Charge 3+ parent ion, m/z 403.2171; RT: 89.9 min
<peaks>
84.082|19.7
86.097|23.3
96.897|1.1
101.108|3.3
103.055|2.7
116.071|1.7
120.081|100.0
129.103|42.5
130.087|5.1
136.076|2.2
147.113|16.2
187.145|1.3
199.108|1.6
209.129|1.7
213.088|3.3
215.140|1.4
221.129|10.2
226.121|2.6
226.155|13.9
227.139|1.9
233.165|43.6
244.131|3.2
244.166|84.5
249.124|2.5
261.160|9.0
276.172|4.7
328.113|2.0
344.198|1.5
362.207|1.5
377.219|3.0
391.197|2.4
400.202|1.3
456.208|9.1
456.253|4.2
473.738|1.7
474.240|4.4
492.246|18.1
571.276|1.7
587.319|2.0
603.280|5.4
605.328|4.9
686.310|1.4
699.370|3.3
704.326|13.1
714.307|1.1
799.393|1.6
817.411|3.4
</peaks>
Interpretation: FLTFKDPDPK
Est. probability: 99%
Formula: C58H86N12O16
Monoisotopic mass: 1206.6285 Da
Precursor mass error: +0.8 ppm
Intensity explained: 90%
Backbone bonds with an ion: 7 of 9
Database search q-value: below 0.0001
Measured neutral mass: 1206.629 Da
Peak labels: 120.081: imm F, 244.166: y2, 233.165: a2, 129.103: y1-H2O, 86.097: imm L/I, 84.082: imm K-NH3, 492.246: int TFKD, 147.113: y1, 226.155: y2-H2O, 221.129: int TF-CO, 456.208: int KDPD, 261.160: b2, 130.087: y1-NH3, 276.172: int FK, 474.240: y8²⁺, 456.253: y4, 101.108: imm K, 213.088: int DP, 699.370: y6, 244.131: int KD, 377.219: int TFK, 249.124: int TF, 391.197: int FKD, 328.113: int DPD, 227.139: y2-NH3, 571.276: y5, 473.738: b8-H2O²⁺, 362.207: b3, 344.198: b3-H2O, 215.140: int LT, 187.145: int LT-CO

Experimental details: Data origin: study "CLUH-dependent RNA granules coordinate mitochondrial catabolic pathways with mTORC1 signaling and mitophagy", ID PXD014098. Sample organism: Mus musculus. Digest: trypsin. Fragmentation by HCD; spectra measured on Q Exactive.